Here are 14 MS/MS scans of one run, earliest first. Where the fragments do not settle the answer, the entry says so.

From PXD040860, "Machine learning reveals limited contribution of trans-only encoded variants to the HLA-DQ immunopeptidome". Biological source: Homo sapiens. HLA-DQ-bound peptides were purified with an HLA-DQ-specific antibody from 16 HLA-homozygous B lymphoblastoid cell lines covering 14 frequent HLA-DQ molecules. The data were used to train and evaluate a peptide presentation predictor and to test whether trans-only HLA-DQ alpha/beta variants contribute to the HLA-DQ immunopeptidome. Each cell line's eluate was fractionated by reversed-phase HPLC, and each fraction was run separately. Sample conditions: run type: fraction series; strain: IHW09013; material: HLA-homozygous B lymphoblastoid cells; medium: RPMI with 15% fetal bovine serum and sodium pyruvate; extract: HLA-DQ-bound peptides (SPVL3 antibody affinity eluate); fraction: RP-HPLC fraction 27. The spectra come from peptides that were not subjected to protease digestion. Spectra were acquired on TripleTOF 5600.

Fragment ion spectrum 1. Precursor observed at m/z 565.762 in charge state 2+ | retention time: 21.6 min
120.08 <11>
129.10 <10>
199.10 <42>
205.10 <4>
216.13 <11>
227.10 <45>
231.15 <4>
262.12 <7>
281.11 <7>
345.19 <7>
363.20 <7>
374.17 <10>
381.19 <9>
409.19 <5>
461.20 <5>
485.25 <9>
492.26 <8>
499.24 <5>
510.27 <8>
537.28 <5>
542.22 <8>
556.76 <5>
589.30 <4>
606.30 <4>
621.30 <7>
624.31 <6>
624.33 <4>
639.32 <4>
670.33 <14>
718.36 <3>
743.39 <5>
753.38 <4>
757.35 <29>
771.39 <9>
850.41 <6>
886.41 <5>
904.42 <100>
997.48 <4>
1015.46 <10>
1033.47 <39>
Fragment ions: -
Ranked matches: unidentified
Precursor neutral mass: 1129.509 Da

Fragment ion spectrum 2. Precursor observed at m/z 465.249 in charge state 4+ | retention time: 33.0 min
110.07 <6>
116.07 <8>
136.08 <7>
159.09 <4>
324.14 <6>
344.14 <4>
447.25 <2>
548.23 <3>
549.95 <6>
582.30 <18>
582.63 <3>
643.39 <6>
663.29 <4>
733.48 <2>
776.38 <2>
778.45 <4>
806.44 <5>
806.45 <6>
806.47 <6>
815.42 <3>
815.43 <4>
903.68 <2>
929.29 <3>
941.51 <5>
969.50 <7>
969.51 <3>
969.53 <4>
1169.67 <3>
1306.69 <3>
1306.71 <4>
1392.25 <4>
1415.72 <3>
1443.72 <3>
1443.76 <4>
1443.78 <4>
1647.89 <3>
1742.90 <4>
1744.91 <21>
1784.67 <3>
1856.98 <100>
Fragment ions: -
Ranked matches: not identified
Precursor neutral mass: 1856.967 Da

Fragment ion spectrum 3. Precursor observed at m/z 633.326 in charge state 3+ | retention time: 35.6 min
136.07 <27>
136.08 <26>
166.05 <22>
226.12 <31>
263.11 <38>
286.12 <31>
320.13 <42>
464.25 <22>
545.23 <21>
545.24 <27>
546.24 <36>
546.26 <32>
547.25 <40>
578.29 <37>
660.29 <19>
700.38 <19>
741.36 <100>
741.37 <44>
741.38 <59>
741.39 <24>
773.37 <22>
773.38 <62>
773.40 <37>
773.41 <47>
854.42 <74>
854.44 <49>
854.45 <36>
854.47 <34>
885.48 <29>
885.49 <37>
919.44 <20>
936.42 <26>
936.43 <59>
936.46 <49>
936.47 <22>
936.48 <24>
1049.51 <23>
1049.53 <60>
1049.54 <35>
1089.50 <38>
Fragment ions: -
Ranked matches: no confident match
Precursor neutral mass: 1896.956 Da

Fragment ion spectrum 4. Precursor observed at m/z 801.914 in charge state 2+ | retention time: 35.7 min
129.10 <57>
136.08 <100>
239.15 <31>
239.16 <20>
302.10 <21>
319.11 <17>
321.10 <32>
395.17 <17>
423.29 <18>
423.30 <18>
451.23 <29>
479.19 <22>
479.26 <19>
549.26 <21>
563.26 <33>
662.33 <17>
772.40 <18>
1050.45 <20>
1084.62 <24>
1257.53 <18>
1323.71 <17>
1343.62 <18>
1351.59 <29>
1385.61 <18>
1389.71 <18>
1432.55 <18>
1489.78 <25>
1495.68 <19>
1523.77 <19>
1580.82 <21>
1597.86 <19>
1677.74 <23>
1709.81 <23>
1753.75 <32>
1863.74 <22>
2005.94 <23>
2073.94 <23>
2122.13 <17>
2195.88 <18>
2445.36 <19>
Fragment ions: 549.26 y5, 662.33 y6 +L, 1084.62 y10, 321.10 b2 +(+42.01)-M(+15.99)M
Ranked matches:
* (+42.01)-M(+15.99)MPTPVILLKEGTD, toss-up, 50%
* (+42.01)-MM(+15.99)PTPVILLKEGTD, long shot, 35%
From protein: T-complex protein 1 subunit eta (CCT7, Q99832)
Taxon: Homo sapiens
Precursor neutral mass: 1601.813 Da

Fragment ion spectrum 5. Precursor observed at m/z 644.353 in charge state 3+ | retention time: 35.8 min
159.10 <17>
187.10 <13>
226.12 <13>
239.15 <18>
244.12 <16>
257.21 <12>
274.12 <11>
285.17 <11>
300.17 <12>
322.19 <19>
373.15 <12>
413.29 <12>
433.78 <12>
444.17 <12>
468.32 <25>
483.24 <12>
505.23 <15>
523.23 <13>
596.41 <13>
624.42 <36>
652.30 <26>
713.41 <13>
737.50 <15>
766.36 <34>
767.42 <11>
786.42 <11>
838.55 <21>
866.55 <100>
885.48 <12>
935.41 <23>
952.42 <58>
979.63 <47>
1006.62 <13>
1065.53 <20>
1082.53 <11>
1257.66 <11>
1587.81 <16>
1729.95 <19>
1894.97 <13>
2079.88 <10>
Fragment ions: 322.19 y2 +RF, 652.30 y5 +SQD, 766.36 y6 +N, 952.42 y7 +W, 1065.53 y8 +I, 468.32 b4, 624.42 b6 +VG, 737.50 b7 +L, 866.55 b8 +E, 433.78 b8^2, 979.63 b9 +I, 935.41 y7-NH3, 239.15 b2-NH3, 838.55 a8, 300.17 int(IW)
Ranked matches:
* RVVLVGLEIWNSQDRF, near certain, 99%
Chemical formula: C88H139N25O24
Explained intensity: 59%
Cleavages seen: 8 of 15
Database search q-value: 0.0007
From protein: Disintegrin and metalloproteinase domain-containing protein 8 (ADAM8, P78325)
Taxon: Homo sapiens
Precursor neutral mass: 1930.037 Da

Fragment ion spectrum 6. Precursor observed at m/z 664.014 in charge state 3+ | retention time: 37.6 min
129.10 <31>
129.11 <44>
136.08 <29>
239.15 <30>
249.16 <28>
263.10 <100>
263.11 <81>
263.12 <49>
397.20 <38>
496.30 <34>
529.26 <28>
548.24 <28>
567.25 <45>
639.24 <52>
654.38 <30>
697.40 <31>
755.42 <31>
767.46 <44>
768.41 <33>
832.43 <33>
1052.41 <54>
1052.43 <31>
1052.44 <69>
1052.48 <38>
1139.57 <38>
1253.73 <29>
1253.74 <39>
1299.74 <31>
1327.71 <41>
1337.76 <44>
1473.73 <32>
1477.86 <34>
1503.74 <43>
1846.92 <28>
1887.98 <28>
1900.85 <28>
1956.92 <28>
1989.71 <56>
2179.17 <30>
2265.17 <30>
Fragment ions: 263.11 y2 +PM(+15.99), 697.40 b6, 768.41 b7 +A, 1139.57 b10 +KQD, 1337.76 b12 +VV, 136.08 imm(Y)
Ranked matches:
* PMLLELAKQDVVLNYPM(+15.99), very likely, 90%
Chemical formula: C90H148N20O26S2
Explained intensity: 16%
Cleavages seen: 5 of 16
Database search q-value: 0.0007
From protein: 116 kDa U5 small nuclear ribonucleoprotein component (EFTUD2, Q15029)
Taxon: Homo sapiens
Precursor neutral mass: 1989.020 Da

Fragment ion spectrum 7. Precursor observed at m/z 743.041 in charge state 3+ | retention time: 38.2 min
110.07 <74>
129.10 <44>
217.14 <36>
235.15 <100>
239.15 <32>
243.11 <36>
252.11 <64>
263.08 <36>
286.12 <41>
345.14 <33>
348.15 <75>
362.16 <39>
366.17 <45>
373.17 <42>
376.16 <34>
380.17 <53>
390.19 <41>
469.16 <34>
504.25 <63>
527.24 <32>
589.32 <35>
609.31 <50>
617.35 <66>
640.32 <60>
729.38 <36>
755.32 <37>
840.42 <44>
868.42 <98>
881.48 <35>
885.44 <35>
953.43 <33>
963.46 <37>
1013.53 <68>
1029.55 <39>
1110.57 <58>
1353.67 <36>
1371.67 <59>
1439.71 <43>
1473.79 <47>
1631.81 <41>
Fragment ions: 1110.57 b9, 868.42 b14^2, 729.38 b12-H2O^2
Ranked matches:
* KVTYDFDKLVHELFGNSSQ, toss-up, 60%
* anything else, toss-up, 40%
Precursor neutral mass: 2226.101 Da

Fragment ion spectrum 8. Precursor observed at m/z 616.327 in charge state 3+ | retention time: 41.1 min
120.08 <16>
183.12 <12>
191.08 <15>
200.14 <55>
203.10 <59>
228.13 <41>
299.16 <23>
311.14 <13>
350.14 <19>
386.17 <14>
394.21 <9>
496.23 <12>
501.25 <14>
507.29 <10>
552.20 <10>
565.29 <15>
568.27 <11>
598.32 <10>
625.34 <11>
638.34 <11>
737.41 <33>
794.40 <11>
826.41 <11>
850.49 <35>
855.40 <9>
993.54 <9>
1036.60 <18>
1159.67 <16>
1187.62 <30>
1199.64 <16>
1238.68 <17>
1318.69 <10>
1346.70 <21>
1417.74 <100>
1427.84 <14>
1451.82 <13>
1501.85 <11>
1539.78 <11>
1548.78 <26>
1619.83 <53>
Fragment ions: 203.10 y2 +PS, 826.41 y8, 1238.68 y11 +WIL, 1548.78 y13 +FY, 1619.83 y14 +A, 228.13 b2 +NL, 299.16 b3 +A, 200.14 a2, 394.21 int(KAGH), 120.08 imm(F)
Ranked matches:
* NLAFYWILKAGHMVPS, very likely, 90%
Chemical formula: C89H131N21O20S
Explained intensity: 37%
Cleavages seen: 5 of 15
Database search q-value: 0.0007
From protein: Retinoid-inducible serine carboxypeptidase (SCPEP1, Q9HB40)
Taxon: Homo sapiens
Precursor neutral mass: 1845.959 Da

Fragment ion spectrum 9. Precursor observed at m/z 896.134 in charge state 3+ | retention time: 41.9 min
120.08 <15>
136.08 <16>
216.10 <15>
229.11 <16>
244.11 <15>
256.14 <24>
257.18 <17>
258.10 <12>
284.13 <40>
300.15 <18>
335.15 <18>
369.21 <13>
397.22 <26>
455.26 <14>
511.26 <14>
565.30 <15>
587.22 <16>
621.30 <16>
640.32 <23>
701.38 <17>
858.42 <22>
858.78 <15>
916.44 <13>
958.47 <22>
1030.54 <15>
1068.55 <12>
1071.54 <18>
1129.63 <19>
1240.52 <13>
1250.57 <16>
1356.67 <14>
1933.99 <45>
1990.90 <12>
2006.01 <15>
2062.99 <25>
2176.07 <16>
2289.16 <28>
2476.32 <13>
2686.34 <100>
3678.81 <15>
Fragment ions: 587.22 y6, 958.47 y9 +RKS, 1071.54 y10 +I, 1356.67 y13 +ADV, 1933.99 y18, 2062.99 y19 +E, 858.42 y23^3, 397.22 b3 +IPW, 2686.34 parent
Ranked matches:
* IPWLNEPSFVFADVIRKSPDSPDG, very likely, 90%
Chemical formula: C124H184N30O37
Explained intensity: 36%
Cleavages seen: 8 of 23
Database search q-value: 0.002
From protein: Semaphorin-4D (SEMA4D, Q92854)
Taxon: Homo sapiens
Precursor neutral mass: 2685.380 Da

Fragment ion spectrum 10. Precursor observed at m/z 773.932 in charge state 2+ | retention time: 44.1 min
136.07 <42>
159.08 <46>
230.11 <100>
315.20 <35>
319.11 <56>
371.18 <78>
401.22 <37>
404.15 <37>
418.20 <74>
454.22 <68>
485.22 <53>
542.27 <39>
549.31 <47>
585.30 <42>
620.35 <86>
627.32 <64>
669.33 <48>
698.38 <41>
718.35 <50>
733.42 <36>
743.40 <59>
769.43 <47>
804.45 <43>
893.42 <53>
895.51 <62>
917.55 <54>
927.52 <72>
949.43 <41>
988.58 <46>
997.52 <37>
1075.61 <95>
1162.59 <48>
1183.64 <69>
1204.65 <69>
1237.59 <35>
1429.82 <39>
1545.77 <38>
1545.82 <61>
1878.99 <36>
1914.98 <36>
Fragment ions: 549.31 y5, 620.35 y6 +A, 733.42 y7 +I, 804.45 y8 +A, 917.55 y9 +I, 988.58 y10 +A, 1075.61 y11 +S, 1204.65 y12 +E, 159.08 b2 +TG, 230.11 b3 +A, 743.40 b8, 927.52 b10 +AI, 454.22 b5-H2O, 418.20 int(TGKM)
Ranked matches:
* TGALESAIAIATGKML, near certain, 99%
Chemical formula: C67H119N17O22S
Explained intensity: 42%
Cleavages seen: 10 of 15
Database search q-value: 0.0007
From protein: Pro-cathepsin H (CTSH, P09668)
Taxon: Homo sapiens
Precursor neutral mass: 1545.849 Da

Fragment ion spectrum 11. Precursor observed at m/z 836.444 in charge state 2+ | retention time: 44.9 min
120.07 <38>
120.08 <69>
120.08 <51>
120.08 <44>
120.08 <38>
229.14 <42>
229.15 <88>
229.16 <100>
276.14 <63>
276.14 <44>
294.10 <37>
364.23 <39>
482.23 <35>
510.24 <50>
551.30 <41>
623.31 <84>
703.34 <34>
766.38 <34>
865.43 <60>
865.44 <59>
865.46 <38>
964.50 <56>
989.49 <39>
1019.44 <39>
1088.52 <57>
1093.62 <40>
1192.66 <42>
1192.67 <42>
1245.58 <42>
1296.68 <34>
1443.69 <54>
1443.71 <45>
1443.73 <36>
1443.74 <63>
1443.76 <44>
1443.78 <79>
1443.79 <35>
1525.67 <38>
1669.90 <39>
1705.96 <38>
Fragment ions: 229.16 y2 +PL, 1192.66 y11, 1088.52 b10, 1443.73 b13 +LIE, 1296.68 b12-H2O, 120.08 imm(F)
Ranked matches:
* GFFQVGSDLHLIEPL, very likely, 90%
Chemical formula: C79H118N18O22
Explained intensity: 16%
Cleavages seen: 3 of 14
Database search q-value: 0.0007
From protein: Disintegrin and metalloproteinase domain-containing protein 8 (ADAM8, P78325)
Taxon: Homo sapiens
Precursor neutral mass: 1670.873 Da

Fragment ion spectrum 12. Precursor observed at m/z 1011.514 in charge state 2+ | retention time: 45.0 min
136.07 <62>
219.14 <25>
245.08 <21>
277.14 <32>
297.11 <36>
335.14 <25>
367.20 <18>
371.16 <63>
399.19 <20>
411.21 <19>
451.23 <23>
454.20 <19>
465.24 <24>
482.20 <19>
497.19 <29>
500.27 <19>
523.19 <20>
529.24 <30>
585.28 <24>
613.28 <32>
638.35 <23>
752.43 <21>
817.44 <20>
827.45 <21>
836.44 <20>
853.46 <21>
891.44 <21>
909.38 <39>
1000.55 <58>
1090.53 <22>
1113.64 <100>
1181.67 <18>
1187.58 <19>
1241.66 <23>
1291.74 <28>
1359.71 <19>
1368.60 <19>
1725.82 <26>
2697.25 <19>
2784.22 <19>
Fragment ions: 297.11 y2 +YD, 909.38 y8, 752.43 b6, 853.46 b7 +T, 1000.55 b8 +F, 1113.64 b9 +L, 836.44 b7-NH3, 371.16 int(PSAD), 465.24 int(SYLT), 613.28 int(PSADEI), 136.07 imm(Y)
Ranked matches:
* FKISYLTFLPSADEIYD, very likely, 90%
Chemical formula: C97H140N18O29
Explained intensity: 43%
Cleavages seen: 5 of 16
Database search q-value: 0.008
From protein: HLA class II histocompatibility antigen, DQ alpha 2 chain (HLA-DQA2, P01906)
Taxon: Homo sapiens
Precursor neutral mass: 2021.013 Da

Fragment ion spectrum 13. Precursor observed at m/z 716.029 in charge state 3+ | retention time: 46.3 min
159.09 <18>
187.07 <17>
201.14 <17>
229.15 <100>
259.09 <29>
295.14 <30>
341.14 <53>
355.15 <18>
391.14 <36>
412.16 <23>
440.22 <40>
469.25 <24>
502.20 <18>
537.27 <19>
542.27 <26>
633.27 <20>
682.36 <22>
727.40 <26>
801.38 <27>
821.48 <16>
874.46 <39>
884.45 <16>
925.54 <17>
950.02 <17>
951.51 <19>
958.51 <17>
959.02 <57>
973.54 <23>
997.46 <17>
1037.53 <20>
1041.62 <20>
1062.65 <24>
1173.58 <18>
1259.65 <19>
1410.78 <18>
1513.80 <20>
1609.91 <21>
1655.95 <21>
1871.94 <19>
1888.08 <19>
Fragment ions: 391.14 y4, 633.27 y6 +LE, 874.46 y8 +KL, 973.54 y9 +V, 341.14 b3 +DPQ, 440.22 b4 +V, 537.27 b5 +P, 801.38 b7 +YT, 1173.58 b10 +VSW, 1513.80 b13 +VKL, 259.09 y2-H2O, 958.51 y17-H2O^2, 959.02 y17-NH3^2, 1609.91 b14-NH3, 187.07 int(EG)
Ranked matches:
* DPQVPYTVSWVKLLEGGEE, very likely, 90%
Chemical formula: C98H148N22O32
Explained intensity: 43%
Cleavages seen: 8 of 18
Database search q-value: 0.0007
From protein: CD83 antigen (CD83, Q01151)
Taxon: Homo sapiens
Precursor neutral mass: 2145.065 Da

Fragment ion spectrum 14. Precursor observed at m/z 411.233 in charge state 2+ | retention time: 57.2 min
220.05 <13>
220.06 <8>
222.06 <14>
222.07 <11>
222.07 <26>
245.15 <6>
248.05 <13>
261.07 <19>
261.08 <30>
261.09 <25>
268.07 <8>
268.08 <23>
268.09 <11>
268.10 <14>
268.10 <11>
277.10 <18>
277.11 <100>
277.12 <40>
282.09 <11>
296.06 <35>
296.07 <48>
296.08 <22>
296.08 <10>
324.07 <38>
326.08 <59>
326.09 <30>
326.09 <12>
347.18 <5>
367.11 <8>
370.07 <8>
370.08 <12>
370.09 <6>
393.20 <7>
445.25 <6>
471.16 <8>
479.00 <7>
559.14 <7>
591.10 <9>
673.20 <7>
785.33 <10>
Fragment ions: -
Ranked matches: no peptide assigned
Precursor neutral mass: 820.451 Da